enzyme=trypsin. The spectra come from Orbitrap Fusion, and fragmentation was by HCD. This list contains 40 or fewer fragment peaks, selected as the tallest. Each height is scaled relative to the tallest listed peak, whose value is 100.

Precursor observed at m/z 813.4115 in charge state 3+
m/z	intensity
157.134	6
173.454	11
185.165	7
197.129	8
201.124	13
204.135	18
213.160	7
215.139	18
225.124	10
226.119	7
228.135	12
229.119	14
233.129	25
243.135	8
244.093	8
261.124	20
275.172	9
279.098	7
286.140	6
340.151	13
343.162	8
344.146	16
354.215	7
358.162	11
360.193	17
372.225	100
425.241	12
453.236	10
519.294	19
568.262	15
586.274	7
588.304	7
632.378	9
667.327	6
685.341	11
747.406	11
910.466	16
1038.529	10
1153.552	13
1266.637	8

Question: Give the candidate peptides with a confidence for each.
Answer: ELDIDVQPYVIDGAYDLFPAGK (confidence 99%)

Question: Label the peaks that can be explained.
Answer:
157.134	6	unassigned
173.454	11	unassigned
185.165	7	internal-VI-CO
197.129	8	unassigned
201.124	13	internal-LD-CO
204.135	18	y2
213.160	7	internal-VI
215.139	18	a2
225.124	10	b2-H2O
226.119	7	internal-QP
228.135	12	internal-VQ
229.119	14	internal-LD
233.129	25	internal-PY-CO
243.135	8	b2
244.093	8	internal-DGA
261.124	20	internal-PY
275.172	9	y3
279.098	7	internal-YD
286.140	6	internal-IDG
340.151	13	b3-H2O
343.162	8	internal-DVQ
344.146	16	internal-DID
354.215	7	y4-H2O
358.162	11	b3
360.193	17	internal-PYV
372.225	100	y4
425.241	12	unassigned
453.236	10	b4-H2O
519.294	19	y5
568.262	15	b5-H2O
586.274	7	b5
588.304	7	internal-PYVID
632.378	9	y6
667.327	6	b6-H2O
685.341	11	b6
747.406	11	y7
910.466	16	unassigned
1038.529	10	y10
1153.552	13	y11
1266.637	8	y12

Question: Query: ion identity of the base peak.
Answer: Ion: y4. m/z: 372.225. Corresponds to the last 4 residues (PAGK), charge 1+.

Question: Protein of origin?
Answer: Putative acyl carrier protein (HMPREF0397_0910, D5RCH5), residues 763 to 784.